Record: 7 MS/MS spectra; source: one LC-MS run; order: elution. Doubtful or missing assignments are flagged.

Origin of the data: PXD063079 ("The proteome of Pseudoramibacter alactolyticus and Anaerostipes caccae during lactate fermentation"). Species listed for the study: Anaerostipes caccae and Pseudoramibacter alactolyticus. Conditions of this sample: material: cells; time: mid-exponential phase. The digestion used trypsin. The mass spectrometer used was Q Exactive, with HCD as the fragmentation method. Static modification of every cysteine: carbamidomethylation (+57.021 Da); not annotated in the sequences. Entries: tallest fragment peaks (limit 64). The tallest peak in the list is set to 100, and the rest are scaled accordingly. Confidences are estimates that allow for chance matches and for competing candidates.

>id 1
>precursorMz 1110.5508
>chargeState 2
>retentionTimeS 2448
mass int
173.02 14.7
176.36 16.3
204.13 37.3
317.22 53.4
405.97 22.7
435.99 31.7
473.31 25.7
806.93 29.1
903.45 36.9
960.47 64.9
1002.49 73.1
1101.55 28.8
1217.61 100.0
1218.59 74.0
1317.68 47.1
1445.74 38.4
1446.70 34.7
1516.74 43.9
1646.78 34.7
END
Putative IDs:
1) GKGMSIEAEVGSIGGEEDGVIGK via the M+1 peak (90%)
Calculated mass: 2218.0787 Da | Protein match: Fructose-1,6-bisphosphate aldolase, class II (fba, B0MEJ1) | Position in protein: 127-149 | Neutral mass: 2219.087 Da (M+1 peak) | Residues whose order the peaks leave open: G1-E7, A8-V10, G11-I13, G15-D18, G19-V20, G22-K23
Fragment matches: 1217.61 [y13]; 1002.49 [b10]; 960.47 [y10]; 317.22 [y3]; 1516.74 [y16]; 204.13 [y2]; 903.45 [y9]; 1101.55 [p-NH3(2+)]; 473.31 [y5]

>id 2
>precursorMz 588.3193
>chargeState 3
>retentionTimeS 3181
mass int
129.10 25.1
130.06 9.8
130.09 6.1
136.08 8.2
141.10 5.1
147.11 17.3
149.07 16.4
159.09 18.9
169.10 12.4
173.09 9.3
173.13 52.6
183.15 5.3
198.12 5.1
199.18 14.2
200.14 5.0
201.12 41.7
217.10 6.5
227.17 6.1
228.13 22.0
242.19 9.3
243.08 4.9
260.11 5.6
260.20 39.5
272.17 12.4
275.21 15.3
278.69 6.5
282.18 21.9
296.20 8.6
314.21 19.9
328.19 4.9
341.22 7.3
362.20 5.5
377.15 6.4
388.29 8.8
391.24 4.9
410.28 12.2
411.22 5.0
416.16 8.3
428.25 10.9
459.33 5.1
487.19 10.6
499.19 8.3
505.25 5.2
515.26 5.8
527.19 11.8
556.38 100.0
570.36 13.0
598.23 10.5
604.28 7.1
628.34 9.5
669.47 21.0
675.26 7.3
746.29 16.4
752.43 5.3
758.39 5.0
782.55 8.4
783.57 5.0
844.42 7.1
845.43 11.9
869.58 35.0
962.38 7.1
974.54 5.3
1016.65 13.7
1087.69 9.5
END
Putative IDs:
1) MQN[+0.9840]GGWAFSIIPAIKK via the M+1 peak (90%)
Calculated mass: 1760.9284 Da | Protein match: PTS system, mannose/fructose/sorbose family, IID component (ANACAC_03620, B0MJ15) | Position in protein: 31-46 | Neutral mass: 1761.936 Da (M+1 peak) | Residues whose order the peaks leave open: M1-Q2, N3-W6
Fragment matches: 556.38 [y5]; 869.58 [y8]; 129.10 [y1-H2O]; 282.18 [int IPA]; 669.47 [y6]; 314.21 [int SII]; 159.09 [immonium W]; 147.11 [y1]; 746.29 [b7]; 275.21 [y2]; 1016.65 [y9]; 410.28 [int PAIK]; 1087.69 [y10]; 388.29 [y3]; 296.20 [int SII-H2O]; 782.55 [y7]; 416.16 [int N[+0.9840]GGW]; 675.26 [b6]; 962.38 [b9-H2O]; 278.69 [y5(2+)]; 130.09 [y1-NH3]; 260.11 [b2]; 459.33 [y4]; 243.08 [b2-NH3]

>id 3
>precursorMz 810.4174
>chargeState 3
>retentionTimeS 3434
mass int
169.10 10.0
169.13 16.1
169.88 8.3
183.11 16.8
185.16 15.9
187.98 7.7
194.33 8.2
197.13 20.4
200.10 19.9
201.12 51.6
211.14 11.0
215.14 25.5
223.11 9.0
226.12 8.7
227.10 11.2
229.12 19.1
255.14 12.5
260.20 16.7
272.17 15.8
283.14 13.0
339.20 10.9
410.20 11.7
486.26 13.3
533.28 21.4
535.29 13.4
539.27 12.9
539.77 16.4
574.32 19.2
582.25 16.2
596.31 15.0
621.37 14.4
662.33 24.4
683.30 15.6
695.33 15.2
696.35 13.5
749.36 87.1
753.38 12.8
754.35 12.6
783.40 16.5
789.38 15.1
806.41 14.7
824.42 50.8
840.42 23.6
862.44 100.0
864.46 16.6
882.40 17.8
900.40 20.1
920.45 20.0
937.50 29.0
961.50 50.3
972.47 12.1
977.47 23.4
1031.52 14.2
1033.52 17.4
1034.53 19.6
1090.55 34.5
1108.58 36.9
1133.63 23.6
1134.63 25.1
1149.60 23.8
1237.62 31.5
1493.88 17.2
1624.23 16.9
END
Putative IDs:
1) DLKKYDGQEIEFVISEFNPR via the M+2 peak (99%)
Calculated mass: 2426.2118 Da | Protein match: 4-hydroxy-3-methylbut-2-enyl diphosphate reductase (ispH, B0MJ43) | Position in protein: 421-440 | Neutral mass: 2428.230 Da (M+2 peak) | Residues whose order the peaks leave open: D1-L2, K3-E9, F12-V13, F17-N18, P19-R20
Fragment matches: 862.44 [y7]; 749.36 [y6]; 201.12 [a2]; 1108.58 [y9]; 1237.62 [y10]; 662.33 [y5]; 533.28 [y4]; 229.12 [b2]; 783.40 [b13(2+)]; 539.77 [b9(2+) iso1]; 272.17 [y2]; 535.29 [int KKYD]; 539.27 [b9(2+)]; 255.14 [y2-NH3]; 339.20 [b3-H2O]

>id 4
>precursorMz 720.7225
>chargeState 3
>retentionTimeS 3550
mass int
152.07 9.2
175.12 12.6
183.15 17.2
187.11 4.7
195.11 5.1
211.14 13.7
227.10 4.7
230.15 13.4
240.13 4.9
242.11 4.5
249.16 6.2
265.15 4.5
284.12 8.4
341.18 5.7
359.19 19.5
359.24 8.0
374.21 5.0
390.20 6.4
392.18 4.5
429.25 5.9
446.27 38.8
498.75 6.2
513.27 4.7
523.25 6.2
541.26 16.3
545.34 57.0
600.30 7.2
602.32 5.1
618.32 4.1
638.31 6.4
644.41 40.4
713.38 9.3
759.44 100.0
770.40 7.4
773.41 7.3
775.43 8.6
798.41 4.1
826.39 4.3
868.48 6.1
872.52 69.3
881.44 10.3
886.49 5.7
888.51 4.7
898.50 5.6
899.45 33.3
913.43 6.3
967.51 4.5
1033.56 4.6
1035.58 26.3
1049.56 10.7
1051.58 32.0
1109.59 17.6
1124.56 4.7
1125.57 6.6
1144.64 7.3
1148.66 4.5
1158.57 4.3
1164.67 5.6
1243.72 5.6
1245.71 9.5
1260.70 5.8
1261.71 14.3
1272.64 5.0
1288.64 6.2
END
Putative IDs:
1) TKEPGSLGEP[+15.9949]LYLDVVSALR (40%)
Neutral mass: 2159.146 Da
Fragment matches: 759.44 [y7]; 872.52 [y8]; 545.34 [y5]; 644.41 [y6]; 446.27 [y4]; 899.45 [b9]; 1035.58 [y9]; 359.19 [b3]; 1261.71 [y11]; 230.15 [b2]; 175.12 [y1]; 881.44 [b9-H2O]; 713.38 [b7]; 284.12 [int EPG]; 359.24 [y3]; 770.40 [b8]; 600.30 [b6]; 1125.57 [b11]; 390.20 [int P[+15.9949]LY]; 1288.64 [b12]; 429.25 [y4-NH3]; 341.18 [b3-H2O]; 187.11 [int VS]; 513.27 [b5]; 227.10 [int EP]; 392.18 [int YLD]; 242.11 [int PGS]; 1148.66 [y10]; 618.32 [int P[+15.9949]LYLD]

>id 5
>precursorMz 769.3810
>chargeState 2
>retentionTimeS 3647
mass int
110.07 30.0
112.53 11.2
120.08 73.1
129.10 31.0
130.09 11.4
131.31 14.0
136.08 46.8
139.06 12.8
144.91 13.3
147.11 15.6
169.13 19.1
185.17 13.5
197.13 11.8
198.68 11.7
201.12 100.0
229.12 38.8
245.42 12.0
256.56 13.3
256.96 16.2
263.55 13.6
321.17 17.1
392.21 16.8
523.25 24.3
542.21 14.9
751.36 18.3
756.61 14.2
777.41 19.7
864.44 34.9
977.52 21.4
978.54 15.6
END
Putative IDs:
1) DLSDELIEVMASSK via the M+1 peak (99%)
Calculated mass: 1535.7389 Da | Protein match: tRNA-2-methylthio-N(6)-dimethylallyladenosine synthase (miaB, B0M9V2) | Position in protein: 271-284 | Neutral mass: 1536.747 Da (M+1 peak) | Residues whose order the peaks leave open: D1-L2, S3-E5, E8-V9
Fragment matches: 201.12 [a2]; 229.12 [b2]; 864.44 [y8]; 129.10 [y1-H2O]; 523.25 [y5]; 977.52 [y9]; 751.36 [y7]; 321.17 [y3]; 392.21 [y4]; 147.11 [y1]; 542.21 [b5-H2O]; 130.09 [y1-NH3]

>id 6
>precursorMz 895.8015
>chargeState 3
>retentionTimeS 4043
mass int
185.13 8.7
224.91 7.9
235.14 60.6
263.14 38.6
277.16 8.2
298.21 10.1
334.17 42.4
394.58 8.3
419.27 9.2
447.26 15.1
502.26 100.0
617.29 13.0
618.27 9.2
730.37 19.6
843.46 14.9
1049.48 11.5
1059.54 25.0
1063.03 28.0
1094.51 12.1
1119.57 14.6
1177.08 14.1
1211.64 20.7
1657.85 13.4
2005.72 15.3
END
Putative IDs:
1) YVALLIDTLNHN[+0.9840]GSISELLDPTER via the M+1 peak (75%)
2) YVALLIDTLN[+0.9840]HNGSISELLDPTER via the M+1 peak (15%)
Protein match: ribose-phosphate diphosphokinase (prs, B0MG66) | Position in protein: 248-271 | Neutral mass: 2684.383 Da (M+1 peak)
Fragment matches (first sequence): 502.26 [y4]; 235.14 [a2]; 334.17 [b3]; 263.14 [b2]; 1063.03 [y19(2+)]; 1059.54 [y9]; 1211.64 [y22(2+)]; 730.37 [y6]; 447.26 [b4]; 843.46 [y7]; 1119.57 [y20(2+)]; 617.29 [y5]; 298.21 [int ALL]; 185.13 [int AL]

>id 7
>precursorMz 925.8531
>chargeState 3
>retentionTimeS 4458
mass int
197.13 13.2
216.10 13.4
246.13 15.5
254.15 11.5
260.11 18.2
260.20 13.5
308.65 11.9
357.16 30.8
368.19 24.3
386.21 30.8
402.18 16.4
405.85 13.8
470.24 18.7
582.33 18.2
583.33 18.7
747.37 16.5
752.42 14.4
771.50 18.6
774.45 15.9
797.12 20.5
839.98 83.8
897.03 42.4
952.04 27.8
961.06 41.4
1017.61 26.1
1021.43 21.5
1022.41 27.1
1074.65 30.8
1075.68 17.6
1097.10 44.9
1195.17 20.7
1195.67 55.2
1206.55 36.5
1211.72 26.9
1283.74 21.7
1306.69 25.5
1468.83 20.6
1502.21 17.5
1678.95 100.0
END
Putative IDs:
1) LGTNPVCIQLPIGAEHGFVGIIDLIK via the M+1 peak (90%)
Calculated mass: 2773.5201 Da | Protein match: Elongation factor G (fusA, E6MHN5) | Position in protein: 155-180 | Neutral mass: 2774.537 Da (M+1 peak) | Residues whose order the peaks leave open: L1-N4, P5-V6, C7-L10, P11-I12, G13-E15, G17-V19, G20-L24, I25-K26
Fragment matches: 1678.95 [y16]; 839.98 [y16(2+)]; 1195.67 [y22(2+) iso1]; 1097.10 [y20(2+)]; 386.21 [b4]; 357.16 [int PVC]; 1074.65 [y10]; 952.04 [y18-NH3(2+)]; 1211.72 [y11]; 368.19 [b4-H2O]; 1195.17 [y22(2+)]; 1468.83 [y14]; 583.33 [b6 iso1]; 470.24 [int PVCI]; 771.50 [y7]; 260.11 [int VC]; 582.33 [b6]; 402.18 [int CIQ]; 260.20 [y2]; 216.10 [int TN]; 197.13 [int PV]; 254.15 [b3-H2O]